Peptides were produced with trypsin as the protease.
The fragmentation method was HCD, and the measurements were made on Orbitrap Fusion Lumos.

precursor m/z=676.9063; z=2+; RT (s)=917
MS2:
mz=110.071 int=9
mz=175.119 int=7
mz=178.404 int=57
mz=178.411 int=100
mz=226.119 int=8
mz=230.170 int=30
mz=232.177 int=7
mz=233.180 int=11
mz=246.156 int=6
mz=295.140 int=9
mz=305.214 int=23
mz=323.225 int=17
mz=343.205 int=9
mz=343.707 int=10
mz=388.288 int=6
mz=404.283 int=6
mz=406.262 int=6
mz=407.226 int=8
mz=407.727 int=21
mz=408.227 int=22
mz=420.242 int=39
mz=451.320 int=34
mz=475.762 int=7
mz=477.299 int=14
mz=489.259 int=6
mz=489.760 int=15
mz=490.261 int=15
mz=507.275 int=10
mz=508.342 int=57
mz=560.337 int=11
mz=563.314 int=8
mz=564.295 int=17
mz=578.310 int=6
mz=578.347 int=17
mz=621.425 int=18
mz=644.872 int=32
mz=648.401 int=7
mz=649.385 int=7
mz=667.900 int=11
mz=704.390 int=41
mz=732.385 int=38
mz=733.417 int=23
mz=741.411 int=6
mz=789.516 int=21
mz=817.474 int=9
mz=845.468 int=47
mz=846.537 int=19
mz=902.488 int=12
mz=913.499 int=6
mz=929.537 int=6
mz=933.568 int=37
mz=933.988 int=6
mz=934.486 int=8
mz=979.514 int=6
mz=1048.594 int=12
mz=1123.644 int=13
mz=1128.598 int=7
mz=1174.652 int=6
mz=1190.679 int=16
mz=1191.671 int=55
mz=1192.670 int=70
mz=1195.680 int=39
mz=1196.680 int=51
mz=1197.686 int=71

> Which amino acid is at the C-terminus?
Lysine, i.e. K.

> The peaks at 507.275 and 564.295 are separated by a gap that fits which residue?
It works out to 57.020, which fits glycine (G) (residue mass 57.021).

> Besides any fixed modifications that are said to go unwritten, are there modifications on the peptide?
Yes, the peptide is modified: a TMTpro tag on the N-terminus and a TMTpro tag on K8.

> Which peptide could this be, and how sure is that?
* (+304.21)-DSGPAIGK(+304.21) - firm

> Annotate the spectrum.
226.119 = GPA internal, 305.214 = intact tag, 420.242 = b1, 451.320 = y1, 489.259 = b2-H2O, 507.275 = b2, 508.342 = y2, 564.295 = b3, 621.425 = y3, 667.900 = precursor-H2O++, 704.390 = a5, 732.385 = b5, 789.516 = y5, 817.474 = a6, 845.468 = b6, 846.537 = y6, 902.488 = b7, 933.568 = y7